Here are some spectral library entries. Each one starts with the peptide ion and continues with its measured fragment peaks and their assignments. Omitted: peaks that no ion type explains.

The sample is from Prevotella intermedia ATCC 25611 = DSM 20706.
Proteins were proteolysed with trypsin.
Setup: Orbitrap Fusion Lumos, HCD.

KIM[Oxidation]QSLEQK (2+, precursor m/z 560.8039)
84.044 / 5% imm(E-18),
84.080 / 25% imm(K-17),
86.096 / 9% imm(L/I),
101.071 / 8% imm(Q),
101.107 / 6% a1,
102.055 / 6% imm(E),
129.102 / 100% y1-18,
130.086 / 13% y1-17,
147.112 / 36% y1,
214.191 / 7% a2,
242.186 / 8% b2,
257.160 / 18% y2-18,
258.108 / 6% EQ internal,
258.145 / 31% y2-17,
261.126 / 9% IM[Oxidation] internal,
275.171 / 22% y2,
276.102 / 4% M[Oxidation]Q internal,
325.223 / 4% b3-64,
386.203 / 10% y3-18,
389.222 / 4% b3,
404.213 / 9% y3,
517.298 / 4% y4,
528.805 / 78% precursor-64^2+,
551.799 / 9% precursor-18^2+,
552.292 / 32% precursor-17^2+,
653.400 / 4% b6-64,
689.400 / 4% a6,
715.363 / 4% y6-17,
717.396 / 12% b6,
732.388 / 8% y6,
782.437 / 11% b7-64,
815.423 / 37% y7-64,
828.426 / 4% b7-18,
829.415 / 8% b7-17,
846.437 / 33% b7,
879.421 / 39% y7,
910.499 / 4% b8-64,
928.506 / 23% y8-64,
974.495 / 11% b8,
992.504 / 24% y8
Estimated confidence: confident